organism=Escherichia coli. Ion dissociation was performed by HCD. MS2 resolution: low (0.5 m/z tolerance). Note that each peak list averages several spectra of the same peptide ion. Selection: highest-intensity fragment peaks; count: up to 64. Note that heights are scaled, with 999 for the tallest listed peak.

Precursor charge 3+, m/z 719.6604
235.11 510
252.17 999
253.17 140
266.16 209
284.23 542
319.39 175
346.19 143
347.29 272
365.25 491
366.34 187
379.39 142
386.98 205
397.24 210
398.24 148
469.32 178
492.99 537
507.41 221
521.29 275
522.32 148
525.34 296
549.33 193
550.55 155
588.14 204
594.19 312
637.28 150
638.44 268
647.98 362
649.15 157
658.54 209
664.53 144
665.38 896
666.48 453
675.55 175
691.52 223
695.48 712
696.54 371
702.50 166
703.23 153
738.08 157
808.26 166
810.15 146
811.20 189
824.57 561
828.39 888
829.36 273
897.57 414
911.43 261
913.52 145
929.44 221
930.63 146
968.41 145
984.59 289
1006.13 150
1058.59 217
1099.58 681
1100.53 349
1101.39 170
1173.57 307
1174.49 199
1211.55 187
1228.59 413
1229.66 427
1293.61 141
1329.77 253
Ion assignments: 284.23 = y2 +HK; 397.24 = y3 +I; 525.34 = y4 +Q; 638.44 = y5 +I; 695.48 = y6 +G; 824.57 = y7 +E; 984.59 = y8 +C[+57.0215]; 492.99 = y8++; 1099.58 = y9 +D; 1228.59 = y10 +E; 1329.77 = y11 +T; 252.17 = b2 +NH; 365.25 = b3 +I; 594.19 = b6 +GGN[+0.9840]; 828.39 = b8 +AY; 929.44 = b9 +T; 1058.59 = b10 +E; 1173.57 = b11 +D; 1006.13 = b18++; 266.16 = y2-H2O; 379.39 = y3-H2O; 1211.55 = y10-NH3; 738.08 = y12-H2O++; 235.11 = b2-NH3; 347.29 = b3-H2O; 911.43 = b9-H2O; 658.54 = b12-H2O++; 665.38 = b7 or y11++; 696.54 = y6 13C; 829.36 = b8 13C; 930.63 = b9 13C; 1100.53 = y9 13C; 1174.49 = b11 13C
Matches:
1. NHIGGN[+0.9840]AYTEDC[+57.0215]EGIQIHK (0.80)
2. N[+0.9840]HIGGNAYTEDC[+57.0215]EGIQIHK (0.20)
Same sequence; the site is what is uncertain.
Source protein: UDP-galactopyranose mutase (glf, P37747) | Location: 34-52